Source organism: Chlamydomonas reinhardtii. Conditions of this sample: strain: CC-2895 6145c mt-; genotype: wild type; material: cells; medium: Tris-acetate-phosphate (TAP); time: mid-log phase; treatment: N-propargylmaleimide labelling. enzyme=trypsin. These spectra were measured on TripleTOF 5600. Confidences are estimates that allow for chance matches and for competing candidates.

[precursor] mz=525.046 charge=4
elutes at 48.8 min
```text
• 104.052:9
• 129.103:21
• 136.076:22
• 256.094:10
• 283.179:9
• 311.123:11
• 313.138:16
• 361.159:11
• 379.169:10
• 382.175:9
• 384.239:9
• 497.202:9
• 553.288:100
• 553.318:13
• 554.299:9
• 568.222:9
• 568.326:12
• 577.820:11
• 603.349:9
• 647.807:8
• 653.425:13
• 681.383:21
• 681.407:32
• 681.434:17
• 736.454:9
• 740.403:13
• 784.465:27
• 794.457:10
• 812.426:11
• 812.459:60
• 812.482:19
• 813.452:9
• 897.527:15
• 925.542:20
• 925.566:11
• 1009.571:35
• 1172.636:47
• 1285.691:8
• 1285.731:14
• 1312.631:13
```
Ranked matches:
1) LNRPSLMIYGGTIKPGHSR, probability 0.99
Modifications: none | Theoretical neutral mass: 2096.1313 Da | Share of listed intensity explained: 56% | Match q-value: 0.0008 | Taxon: Chlamydomonas reinhardtii | Observed mass: 2096.155 Da | Order not fixed by the main ion series: L1-R3, P4-S5, G10-T12, P15-R19
Peak identities:
553.288: y5
681.383: y6
794.457: y7
1009.571: y10
1172.636: y11
1285.691: y12
384.239: b3
568.326: b5
681.407: b6
812.459: b7
925.542: b8
577.820: y11-H2O 2+
283.179: KPG internal
104.052: immonium M
136.076: immonium Y